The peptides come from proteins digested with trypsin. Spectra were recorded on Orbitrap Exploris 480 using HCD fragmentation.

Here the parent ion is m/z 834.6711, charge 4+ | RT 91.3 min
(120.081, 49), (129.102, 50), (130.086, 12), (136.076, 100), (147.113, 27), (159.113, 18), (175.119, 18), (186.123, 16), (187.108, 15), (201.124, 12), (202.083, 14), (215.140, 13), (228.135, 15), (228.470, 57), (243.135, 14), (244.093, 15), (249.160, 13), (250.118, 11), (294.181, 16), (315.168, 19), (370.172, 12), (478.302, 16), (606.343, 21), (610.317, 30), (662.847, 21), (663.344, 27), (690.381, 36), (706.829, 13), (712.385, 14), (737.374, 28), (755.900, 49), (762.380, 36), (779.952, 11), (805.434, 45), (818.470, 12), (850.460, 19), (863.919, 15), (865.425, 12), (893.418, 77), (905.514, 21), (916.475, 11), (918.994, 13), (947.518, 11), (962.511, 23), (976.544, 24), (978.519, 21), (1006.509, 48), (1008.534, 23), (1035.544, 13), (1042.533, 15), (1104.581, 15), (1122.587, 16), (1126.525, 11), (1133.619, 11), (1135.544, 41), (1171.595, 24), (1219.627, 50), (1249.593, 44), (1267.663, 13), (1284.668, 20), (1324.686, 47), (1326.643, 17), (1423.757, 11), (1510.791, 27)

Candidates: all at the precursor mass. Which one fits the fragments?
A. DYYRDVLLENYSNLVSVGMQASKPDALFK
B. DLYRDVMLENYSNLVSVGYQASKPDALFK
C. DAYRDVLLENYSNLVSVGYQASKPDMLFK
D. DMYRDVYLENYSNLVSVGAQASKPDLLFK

Answer: B
Matched b and y ions by option: 7 for A, 23 for B, 2 for C and 2 for D.

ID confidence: 99%
Ion assignments:
120.081: F immonium
129.102: y1-H2O
130.086: y1-NH3
136.076: Y immonium
147.113: y1
201.124: a2
202.083: int. SN
215.140: int. LE-CO
228.135: int. NL
243.135: int. LE
244.093: int. EN
294.181: y2
315.168: int. SNL
478.302: y4
662.847: y12 2+
663.344: y12 2+ iso1
690.381: y6
706.829: b11 2+
712.385: y13 2+
755.900: y14 2+
762.380: b6
805.434: y15 2+
818.470: y7
865.425: a7
893.418: b7
905.514: y8
918.994: y17 2+
962.511: y18 2+
976.544: y9
1006.509: b8
1135.544: b9
1249.593: b10
1267.663: y11
1324.686: y12
1423.757: y13
1510.791: y14
Likely co-fragmented peptide: SVDQLEKEIELPSGQLMGLFNR [z=3] - y1 175.119, b2 187.108, y6 737.374, y7 850.460, y8 978.519, y9 1035.544, y11 1219.627, b11 1284.668